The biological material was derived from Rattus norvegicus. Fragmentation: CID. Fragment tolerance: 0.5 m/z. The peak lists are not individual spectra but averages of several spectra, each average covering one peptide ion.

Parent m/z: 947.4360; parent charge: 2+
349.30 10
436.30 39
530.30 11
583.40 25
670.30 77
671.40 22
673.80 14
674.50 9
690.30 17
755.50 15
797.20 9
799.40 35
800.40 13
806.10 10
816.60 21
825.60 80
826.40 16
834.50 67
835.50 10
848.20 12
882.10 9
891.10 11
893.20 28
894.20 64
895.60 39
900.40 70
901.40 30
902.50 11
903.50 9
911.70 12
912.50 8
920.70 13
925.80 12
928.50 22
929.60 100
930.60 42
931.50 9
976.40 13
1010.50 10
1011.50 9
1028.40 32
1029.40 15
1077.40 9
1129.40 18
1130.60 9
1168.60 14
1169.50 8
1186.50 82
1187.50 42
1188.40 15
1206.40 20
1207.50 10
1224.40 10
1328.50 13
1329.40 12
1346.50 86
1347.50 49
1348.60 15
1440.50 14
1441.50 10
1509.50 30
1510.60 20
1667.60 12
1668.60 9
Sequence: LIGTYC(+57.02)GTQTESFSSSR
Assignment confidence: high, 99%
Molecular formula: C79H124N22O30S
Calculated mass: 1892.8574 Da
Explained intensity: 63%
Source protein: Cubilin (Cubn, O70244)
Organism: Rattus norvegicus
Order not fixed by the main ion series: S15-R17
Peak assignments: 349.30 is y(3), 436.30 is y(4), 530.30 is b(5)-H2O, 583.40 is y(5), 670.30 is y(6), 671.40 is y(6) iso1, 673.80 is y(12)++, 690.30 is b(6)-H2O, 755.50 is y(13)++, 799.40 is y(7), 800.40 is y(7) iso1, 806.10 is y(14)++, 834.50 is y(15)++, 891.10 is y(16)++, 900.40 is y(8), 901.40 is y(8) iso1, 976.40 is b(9)-H2O, 1010.50 is y(9)-H2O, 1028.40 is y(9), 1029.40 is y(9) iso1, 1077.40 is b(10)-H2O, 1129.40 is y(10), 1130.60 is y(10) iso1, 1168.60 is y(11)-H2O, 1169.50 is y(11)-H2O iso1, 1186.50 is y(11), 1187.50 is y(11) iso1, 1206.40 is b(11)-H2O, 1224.40 is b(11), 1328.50 is y(12)-H2O, 1329.40 is y(12)-H2O iso1, 1346.50 is y(12), 1347.50 is y(12) iso1, 1440.50 is b(13)-H2O, 1441.50 is b(13)-H2O iso1, 1509.50 is y(13), 1510.60 is y(13) iso1, 1667.60 is y(15), 1668.60 is y(15) iso1